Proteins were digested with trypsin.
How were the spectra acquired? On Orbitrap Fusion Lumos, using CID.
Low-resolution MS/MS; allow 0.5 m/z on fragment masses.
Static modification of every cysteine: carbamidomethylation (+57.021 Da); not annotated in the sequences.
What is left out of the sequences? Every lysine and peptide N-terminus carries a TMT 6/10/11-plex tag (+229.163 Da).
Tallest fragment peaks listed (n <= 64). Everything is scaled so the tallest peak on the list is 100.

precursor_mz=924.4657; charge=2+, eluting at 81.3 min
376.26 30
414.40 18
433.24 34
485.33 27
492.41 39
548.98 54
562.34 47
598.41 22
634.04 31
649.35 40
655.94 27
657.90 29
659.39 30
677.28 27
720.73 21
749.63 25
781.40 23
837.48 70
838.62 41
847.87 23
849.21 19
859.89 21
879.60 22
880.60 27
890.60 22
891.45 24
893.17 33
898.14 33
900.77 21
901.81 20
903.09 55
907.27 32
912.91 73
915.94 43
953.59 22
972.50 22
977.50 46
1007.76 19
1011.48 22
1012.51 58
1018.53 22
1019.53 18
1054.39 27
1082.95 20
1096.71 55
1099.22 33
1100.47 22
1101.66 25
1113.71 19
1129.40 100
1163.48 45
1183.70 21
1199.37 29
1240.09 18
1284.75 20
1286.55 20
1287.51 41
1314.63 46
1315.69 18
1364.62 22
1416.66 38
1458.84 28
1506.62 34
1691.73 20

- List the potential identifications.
  LAAYTFDCDEGK (99%)

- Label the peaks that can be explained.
  y1 376.26 | y2 433.24 | y3 562.34 | y4 677.28 | y5 837.48 | b2 414.40 | b3 485.33 | b7 1011.48 | b9 1286.55 | y4-18 659.39 | precursor-18^2 915.94 | y5+i 838.62

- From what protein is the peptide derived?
  [F-actin]-monooxygenase MICAL2 (MICAL2, O94851), residues 1038 to 1049.

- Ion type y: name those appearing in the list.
  y1, y2, y3, y4 and y5.

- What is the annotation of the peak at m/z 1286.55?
  mz=1286.55; ion=b9; description=the first 9 residues (LAAYTFDCD), charge 1+

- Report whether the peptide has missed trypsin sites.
  The peptide contains none.